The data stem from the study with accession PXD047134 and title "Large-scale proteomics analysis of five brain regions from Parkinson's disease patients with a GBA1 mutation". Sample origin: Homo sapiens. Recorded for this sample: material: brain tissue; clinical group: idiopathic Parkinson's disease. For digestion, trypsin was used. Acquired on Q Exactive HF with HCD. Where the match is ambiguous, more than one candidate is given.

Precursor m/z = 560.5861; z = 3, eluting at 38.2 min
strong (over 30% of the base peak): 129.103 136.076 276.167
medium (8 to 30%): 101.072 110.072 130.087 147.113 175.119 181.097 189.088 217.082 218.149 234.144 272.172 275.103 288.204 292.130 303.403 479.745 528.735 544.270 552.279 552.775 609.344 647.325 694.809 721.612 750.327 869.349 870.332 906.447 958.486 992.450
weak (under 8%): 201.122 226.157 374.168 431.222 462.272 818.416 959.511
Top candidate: YQDEDAPHDHSLPR [very likely]
Modifications: none | Elemental formula: C71H102N22O26 | Calculated monoisotopic mass: 1678.7336 Da | Precursor error: +1.7 ppm | Bonds covered: 6 of 13 | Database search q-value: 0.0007 | Neutral mass: 1678.736 Da
Fragment annotation:
175.119: y(1)
272.172: y(2)
609.344: y(5)
431.222: y(7) 2+
958.486: y(8)
479.745: y(8) 2+
694.809: y(12) 2+
292.130: b(2)
750.327: y(13)-NH3 2+
275.103: b(2)-NH3
101.072: immonium Q
110.072: immonium H
136.076: immonium Y